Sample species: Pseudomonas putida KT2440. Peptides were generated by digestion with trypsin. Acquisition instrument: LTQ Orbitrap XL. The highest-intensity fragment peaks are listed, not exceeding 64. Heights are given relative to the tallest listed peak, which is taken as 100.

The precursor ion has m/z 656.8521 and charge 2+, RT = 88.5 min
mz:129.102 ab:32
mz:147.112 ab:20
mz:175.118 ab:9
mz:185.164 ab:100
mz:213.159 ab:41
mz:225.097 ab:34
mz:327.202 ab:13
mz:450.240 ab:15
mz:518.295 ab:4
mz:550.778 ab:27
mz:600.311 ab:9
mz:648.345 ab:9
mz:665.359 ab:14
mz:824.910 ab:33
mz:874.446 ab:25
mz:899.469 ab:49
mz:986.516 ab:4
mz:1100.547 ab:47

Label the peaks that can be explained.
129.102 y1-H2O+ | 147.112 y1+ | 185.164 a2+ | 213.159 b2+ | 327.202 b3+ | 450.240 y8++ | 518.295 y5+ | 550.778 y10++ | 600.311 y11++ | 648.345 b6+ | 665.359 y6+ | 899.469 y8+ | 1100.547 y10+

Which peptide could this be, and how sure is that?
LVNSPHFGLSNK [secure, 99%]

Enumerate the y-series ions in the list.
y1, y5, y6, y8, y10 and y11.

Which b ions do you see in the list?
b2, b3 and b6.